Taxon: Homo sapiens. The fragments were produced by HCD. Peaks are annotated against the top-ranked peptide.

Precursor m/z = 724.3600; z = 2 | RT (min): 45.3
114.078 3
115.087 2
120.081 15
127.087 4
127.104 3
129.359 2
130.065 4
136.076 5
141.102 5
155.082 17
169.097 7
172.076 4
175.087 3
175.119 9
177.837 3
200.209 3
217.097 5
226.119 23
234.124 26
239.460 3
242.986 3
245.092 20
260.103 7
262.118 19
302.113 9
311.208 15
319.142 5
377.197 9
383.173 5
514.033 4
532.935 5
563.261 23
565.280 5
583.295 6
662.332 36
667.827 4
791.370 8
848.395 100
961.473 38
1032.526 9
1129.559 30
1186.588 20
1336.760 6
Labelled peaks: 175.119: y1, 377.197: y3, 563.261: y5, 662.332: y6, 791.370: y7, 848.395: y8, 961.473: y9, 1032.526: y10, 1129.559: y11, 565.280: y11^2+, 1186.588: y12, 262.118: b2, 319.142: b3, 245.092: b2-17, 302.113: b3-17, 583.295: b6-17, 234.124: a2, 127.087: internal GP-28, 141.102: internal PA-28, 155.082: internal GP, 169.097: internal PA, 226.119: internal GPA, 120.081: imm F
Assignment: NFGPALGEVGEAMR (90%)
Modifications: none
Elemental formula: C62H98N18O20S
Theoretical neutral mass: 1446.6925 Da
Precursor error: +8.9 ppm
Share of listed intensity explained: 83%
Protein match: Endophilin-A1 (SH3GL2, Q99962)
Location: 109-122
Measured neutral mass: 1446.705 Da
Order not shown by the fragments: N1-F2, G10-E11, A12-M13